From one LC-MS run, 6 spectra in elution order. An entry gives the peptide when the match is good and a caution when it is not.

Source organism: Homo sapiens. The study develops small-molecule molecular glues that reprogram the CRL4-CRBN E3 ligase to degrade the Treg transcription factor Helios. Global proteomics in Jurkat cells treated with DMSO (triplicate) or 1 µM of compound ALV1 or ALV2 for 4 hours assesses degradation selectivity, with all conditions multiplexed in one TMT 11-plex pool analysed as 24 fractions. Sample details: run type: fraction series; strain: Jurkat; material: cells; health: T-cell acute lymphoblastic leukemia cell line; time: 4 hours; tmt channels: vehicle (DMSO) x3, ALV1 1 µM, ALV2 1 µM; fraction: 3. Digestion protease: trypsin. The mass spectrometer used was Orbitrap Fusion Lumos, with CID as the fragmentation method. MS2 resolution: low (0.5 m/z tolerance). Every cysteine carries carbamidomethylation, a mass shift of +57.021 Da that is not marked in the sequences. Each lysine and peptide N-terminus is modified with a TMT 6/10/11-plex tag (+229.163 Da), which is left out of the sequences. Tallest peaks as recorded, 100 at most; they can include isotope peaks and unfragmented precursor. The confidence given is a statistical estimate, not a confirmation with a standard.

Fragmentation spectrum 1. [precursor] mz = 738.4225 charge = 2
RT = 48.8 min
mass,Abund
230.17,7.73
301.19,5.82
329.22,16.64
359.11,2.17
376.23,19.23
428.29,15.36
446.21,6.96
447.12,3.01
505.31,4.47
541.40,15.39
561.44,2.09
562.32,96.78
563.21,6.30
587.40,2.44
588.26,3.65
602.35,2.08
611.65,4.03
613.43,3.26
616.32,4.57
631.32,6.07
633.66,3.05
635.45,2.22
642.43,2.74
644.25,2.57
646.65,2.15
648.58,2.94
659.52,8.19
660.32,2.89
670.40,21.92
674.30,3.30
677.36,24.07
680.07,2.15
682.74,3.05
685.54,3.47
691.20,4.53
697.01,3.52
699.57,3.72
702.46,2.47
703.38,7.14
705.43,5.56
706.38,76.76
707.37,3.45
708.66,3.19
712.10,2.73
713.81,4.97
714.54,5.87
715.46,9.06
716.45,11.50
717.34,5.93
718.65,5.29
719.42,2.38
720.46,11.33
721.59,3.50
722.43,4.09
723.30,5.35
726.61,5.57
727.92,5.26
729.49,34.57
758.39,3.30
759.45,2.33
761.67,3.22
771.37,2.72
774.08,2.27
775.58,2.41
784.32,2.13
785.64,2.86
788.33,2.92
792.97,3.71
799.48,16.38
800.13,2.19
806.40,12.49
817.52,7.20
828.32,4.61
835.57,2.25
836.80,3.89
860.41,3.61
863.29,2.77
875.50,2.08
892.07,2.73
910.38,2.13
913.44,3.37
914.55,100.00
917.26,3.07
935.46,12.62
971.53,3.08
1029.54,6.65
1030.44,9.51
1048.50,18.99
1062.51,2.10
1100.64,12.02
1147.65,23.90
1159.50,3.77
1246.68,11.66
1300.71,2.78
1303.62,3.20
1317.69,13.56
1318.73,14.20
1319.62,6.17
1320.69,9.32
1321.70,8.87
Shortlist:
1) VVLEEN(+0.98)GEK (almost certain)
Protein match: Spindle assembly abnormal protein 6 homolog (SASS6, Q6UVJ0); Observed mass: 1474.830 Da
Matched peaks:
301.19	a_1
329.22	b_1
376.23	y_1
428.29	b_2
505.31	y_2
541.40	b_3
562.32	y_3
563.21	y_3+i
642.43	a_4
670.40	b_4
677.36	y_4
729.49	precursor-H2O^2
788.33	y_5-H2O
799.48	b_5
806.40	y_5
914.55	b_6
935.46	y_6
971.53	b_7
1030.44	y_7-H2O
1048.50	y_7
1100.64	b_8
1147.65	y_8

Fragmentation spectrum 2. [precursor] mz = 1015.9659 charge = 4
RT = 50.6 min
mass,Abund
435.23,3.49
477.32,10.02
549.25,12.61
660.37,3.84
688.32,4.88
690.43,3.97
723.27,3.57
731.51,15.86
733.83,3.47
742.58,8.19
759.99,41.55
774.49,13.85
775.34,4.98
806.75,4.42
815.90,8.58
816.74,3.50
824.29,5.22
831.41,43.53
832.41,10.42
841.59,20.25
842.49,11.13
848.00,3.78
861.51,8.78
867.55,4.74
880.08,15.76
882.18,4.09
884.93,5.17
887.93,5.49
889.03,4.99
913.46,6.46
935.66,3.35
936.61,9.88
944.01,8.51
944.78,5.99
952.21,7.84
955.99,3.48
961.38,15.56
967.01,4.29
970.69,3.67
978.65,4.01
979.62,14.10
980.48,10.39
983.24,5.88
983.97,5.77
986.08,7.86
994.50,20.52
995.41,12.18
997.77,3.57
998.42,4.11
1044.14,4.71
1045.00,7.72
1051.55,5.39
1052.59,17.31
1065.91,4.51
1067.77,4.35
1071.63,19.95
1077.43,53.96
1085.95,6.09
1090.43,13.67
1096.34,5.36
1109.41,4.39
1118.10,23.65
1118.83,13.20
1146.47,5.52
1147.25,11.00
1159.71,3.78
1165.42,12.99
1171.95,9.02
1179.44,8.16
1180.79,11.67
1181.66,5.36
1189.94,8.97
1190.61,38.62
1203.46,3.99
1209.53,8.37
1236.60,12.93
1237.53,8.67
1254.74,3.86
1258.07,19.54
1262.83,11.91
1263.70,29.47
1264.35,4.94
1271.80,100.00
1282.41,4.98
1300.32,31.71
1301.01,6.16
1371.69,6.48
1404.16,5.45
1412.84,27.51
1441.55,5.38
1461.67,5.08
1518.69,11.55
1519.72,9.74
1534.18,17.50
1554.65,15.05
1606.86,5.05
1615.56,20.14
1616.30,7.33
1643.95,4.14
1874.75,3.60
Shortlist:
1) QPSGGQIHTGM(+15.99)GSYQQNSMGSYGPQGGQYGPQGGYPR picked at isotope +1 (more likely than not)
2) QPSGGQIHTGMGSYQQNSM(+15.99)GSYGPQGGQYGPQGGYPR picked at isotope +1 (less likely)
The doubt is over which residue is modified.
Protein match: AT-rich interactive domain-containing protein 1A (ARID1A, O14497); Observed mass: 4059.834 Da (M+1 peak)
Matched peaks, taking the likeliest candidate:
435.23	y_3
549.25	y_5
660.37	y_6-NH3
731.51	y_14^2
742.58	b_13^2
759.99	y_15^2
774.49	y_7
775.34	y_7+i
831.41	y_8
832.41	y_8+i
841.59	y_16^2
884.93	y_17^2
887.93	b_15^2
913.46	y_18^2
952.21	b_16^2
994.50	y_9
995.41	y_9+i
1052.59	b_18^2
1118.10	b_19^2
1146.47	b_20^2
1179.44	y_11
1189.94	b_21^2
1236.60	y_12
1237.53	y_12+i
1262.83	b_22-H2O^2
1271.80	b_22^2
1300.32	b_23^2
1412.84	b_25^2
1461.67	y_14
1518.69	y_15
1519.72	y_15+i
1534.18	b_28^2
1615.56	b_29^2
1643.95	b_30^2

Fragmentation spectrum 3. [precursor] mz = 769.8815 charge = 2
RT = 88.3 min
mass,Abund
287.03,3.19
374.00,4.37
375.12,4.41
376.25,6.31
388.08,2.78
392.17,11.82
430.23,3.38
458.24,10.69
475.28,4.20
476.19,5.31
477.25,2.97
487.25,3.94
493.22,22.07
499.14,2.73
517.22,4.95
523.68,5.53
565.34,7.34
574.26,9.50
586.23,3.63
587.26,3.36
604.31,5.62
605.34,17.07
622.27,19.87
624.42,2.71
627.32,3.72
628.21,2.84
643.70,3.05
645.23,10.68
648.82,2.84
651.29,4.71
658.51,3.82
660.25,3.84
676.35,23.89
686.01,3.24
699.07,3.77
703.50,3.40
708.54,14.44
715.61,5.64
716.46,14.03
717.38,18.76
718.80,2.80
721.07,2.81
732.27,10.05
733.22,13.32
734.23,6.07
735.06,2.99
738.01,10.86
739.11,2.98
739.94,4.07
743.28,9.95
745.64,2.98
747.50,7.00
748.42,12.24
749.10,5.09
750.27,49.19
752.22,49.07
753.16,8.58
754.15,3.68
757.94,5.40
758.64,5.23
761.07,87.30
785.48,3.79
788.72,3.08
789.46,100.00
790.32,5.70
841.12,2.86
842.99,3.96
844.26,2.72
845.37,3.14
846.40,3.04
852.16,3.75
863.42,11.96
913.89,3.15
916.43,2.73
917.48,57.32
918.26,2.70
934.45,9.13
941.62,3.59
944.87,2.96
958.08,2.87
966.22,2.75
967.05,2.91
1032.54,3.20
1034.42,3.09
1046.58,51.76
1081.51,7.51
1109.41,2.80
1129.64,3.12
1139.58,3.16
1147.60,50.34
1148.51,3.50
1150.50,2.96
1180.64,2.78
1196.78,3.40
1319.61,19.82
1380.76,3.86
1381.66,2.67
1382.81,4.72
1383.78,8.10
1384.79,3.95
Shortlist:
1) EVFAIQETN(+0.98)GNS (highly likely)
Protein match: Nuclear body protein SP140-like protein (SP140L, Q9H930); Observed mass: 1537.748 Da
Matched peaks:
375.12	y_4-NH3
392.17	y_4
430.23	a_2
458.24	b_2
476.19	y_5-NH3
493.22	y_5
604.31	y_6-H2O
605.34	b_3
622.27	y_6
676.35	b_4
732.27	y_7-H2O
733.22	y_7-NH3
734.23	y_7-NH3+i
750.27	y_7
761.07	precursor-H2O^2
789.46	b_5
790.32	b_5+i
845.37	y_8-H2O
863.42	y_8
916.43	y_9-H2O
917.48	b_6
934.45	y_9
1046.58	b_7
1081.51	y_10
1129.64	b_8-H2O
1147.60	b_8
1148.51	b_8+i
1319.61	b_10

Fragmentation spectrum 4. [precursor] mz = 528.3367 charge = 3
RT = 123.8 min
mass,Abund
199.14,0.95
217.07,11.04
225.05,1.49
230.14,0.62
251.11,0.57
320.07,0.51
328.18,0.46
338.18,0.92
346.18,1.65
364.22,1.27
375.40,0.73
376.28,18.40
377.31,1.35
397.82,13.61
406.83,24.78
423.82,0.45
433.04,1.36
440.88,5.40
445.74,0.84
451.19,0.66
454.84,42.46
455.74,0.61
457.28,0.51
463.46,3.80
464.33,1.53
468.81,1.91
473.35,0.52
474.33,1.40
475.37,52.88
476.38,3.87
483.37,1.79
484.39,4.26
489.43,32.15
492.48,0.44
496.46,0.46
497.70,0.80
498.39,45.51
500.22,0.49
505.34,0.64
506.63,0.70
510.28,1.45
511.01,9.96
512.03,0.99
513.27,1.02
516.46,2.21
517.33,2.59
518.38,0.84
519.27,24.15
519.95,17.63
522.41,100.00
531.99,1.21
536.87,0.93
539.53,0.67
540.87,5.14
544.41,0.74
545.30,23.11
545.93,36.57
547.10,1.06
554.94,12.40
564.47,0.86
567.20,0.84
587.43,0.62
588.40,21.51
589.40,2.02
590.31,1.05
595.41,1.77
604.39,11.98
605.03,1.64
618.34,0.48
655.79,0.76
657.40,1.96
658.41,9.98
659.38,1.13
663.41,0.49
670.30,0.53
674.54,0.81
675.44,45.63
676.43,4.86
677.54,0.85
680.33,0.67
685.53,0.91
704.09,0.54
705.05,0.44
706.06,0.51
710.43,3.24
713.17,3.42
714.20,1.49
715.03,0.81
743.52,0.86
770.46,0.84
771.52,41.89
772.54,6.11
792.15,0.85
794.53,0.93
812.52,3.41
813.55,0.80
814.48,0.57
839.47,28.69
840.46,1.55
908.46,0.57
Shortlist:
1) SIDILHSIVK (almost certain)
Protein match: 26S proteasome non-ATPase regulatory subunit 11 (PSMD11, O00231); Observed mass: 1581.988 Da
Matched peaks:
376.28	y_1
377.31	y_1+i
397.82	y_5-H2O^2
406.83	y_5^2
454.84	b_6^2
463.46	y_6^2
475.37	y_2
476.38	y_2+i
489.43	b_7-H2O^2
498.39	b_7^2
511.01	y_7-H2O^2
517.33	a_3
519.95	y_7^2
522.41	precursor-H2O^3
545.30	b_3
545.93	b_8-H2O^2
554.94	b_8^2
588.40	y_3
589.40	y_3+i
604.39	b_9^2
658.41	b_4
659.38	b_4+i
675.44	y_4
676.43	y_4+i
771.52	b_5
772.54	b_5+i
812.52	y_5
813.55	y_5+i

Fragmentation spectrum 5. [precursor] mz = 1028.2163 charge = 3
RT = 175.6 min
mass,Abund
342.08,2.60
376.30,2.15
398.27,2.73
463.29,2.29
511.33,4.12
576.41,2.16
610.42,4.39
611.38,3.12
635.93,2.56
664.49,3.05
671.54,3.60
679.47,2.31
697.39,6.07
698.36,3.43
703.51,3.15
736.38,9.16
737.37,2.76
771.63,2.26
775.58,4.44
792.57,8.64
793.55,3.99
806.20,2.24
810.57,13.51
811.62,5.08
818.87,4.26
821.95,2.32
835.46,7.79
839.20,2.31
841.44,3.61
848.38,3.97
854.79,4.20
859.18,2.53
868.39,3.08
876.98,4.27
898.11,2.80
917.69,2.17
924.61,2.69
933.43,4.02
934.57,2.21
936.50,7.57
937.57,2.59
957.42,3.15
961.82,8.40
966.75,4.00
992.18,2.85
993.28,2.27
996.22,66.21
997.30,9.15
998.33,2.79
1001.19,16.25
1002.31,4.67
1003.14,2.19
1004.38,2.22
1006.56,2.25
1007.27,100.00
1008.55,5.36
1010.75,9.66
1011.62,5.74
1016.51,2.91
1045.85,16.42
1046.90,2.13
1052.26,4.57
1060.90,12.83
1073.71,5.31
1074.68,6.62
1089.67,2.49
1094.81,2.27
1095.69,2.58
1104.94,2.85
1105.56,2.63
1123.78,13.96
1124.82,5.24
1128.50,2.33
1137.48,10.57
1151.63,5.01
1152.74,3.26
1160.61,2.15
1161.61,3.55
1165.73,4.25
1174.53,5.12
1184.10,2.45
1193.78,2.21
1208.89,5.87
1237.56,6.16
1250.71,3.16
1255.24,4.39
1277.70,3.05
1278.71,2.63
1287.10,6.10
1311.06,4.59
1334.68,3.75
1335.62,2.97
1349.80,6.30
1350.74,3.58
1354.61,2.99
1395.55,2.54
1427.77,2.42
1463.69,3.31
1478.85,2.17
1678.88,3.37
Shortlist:
1) PALVSIPEDVVQAEAGGM(+15.99)HTVCLSK (almost certain)
Protein match: Regulator of chromosome condensation (RCC1, P18754); Observed mass: 3081.627 Da
Matched peaks:
376.30	y_1
398.27	b_2
463.29	y_2
511.33	b_3
576.41	y_3
610.42	b_4
697.39	b_5
698.36	b_5+i
736.38	y_4
737.37	y_4+i
792.57	b_6-H2O
793.55	b_6-H2O+i
810.57	b_6
811.62	b_6+i
835.46	y_5
936.50	y_6
937.57	y_6+i
996.22	b_18-H2O^2
1137.48	y_19^2
1151.63	b_9
1152.74	b_9+i
1193.78	y_20^2
1250.71	b_10
1334.68	y_10
1335.62	y_10+i
1349.80	b_11
1350.74	b_11+i

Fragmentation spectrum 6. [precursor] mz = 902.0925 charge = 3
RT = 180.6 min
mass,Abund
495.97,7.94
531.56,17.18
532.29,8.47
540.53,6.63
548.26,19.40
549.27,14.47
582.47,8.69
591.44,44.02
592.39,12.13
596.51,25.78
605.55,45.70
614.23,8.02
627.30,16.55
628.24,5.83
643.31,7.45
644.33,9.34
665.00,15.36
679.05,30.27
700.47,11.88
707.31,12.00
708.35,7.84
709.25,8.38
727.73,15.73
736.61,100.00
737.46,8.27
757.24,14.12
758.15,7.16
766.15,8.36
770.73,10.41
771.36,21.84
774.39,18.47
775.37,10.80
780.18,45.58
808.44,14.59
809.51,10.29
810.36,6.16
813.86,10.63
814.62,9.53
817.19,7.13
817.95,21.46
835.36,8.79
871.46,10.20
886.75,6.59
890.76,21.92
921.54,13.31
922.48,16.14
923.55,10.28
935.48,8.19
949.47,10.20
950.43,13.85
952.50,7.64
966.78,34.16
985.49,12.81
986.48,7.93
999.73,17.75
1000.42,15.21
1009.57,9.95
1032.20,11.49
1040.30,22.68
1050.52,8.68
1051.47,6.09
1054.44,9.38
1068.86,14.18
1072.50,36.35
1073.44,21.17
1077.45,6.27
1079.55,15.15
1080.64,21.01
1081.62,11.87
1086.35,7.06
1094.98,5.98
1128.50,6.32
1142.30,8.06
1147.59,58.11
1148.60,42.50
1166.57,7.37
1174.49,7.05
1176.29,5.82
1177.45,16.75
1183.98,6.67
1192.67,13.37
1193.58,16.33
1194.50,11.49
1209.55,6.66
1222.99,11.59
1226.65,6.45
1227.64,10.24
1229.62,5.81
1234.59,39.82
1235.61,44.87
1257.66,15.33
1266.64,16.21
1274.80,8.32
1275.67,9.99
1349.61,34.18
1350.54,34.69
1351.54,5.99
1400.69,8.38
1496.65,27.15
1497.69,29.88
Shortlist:
1) GN(+0.98)FPYLSAFGDLDQNQDGCISR (more likely than not)
Observed mass: 2703.256 Da
Matched peaks:
532.29	b_3-NH3
700.47	b_11^2
707.31	y_6
835.36	y_7
922.48	b_6
923.55	b_6+i
935.48	b_15^2
949.47	y_8
999.73	b_16^2
1009.57	b_7
1077.45	y_9
1080.64	b_8
1081.62	b_8+i
1174.49	y_10-H2O
1192.67	y_10
1227.64	b_9
1266.64	b_10-H2O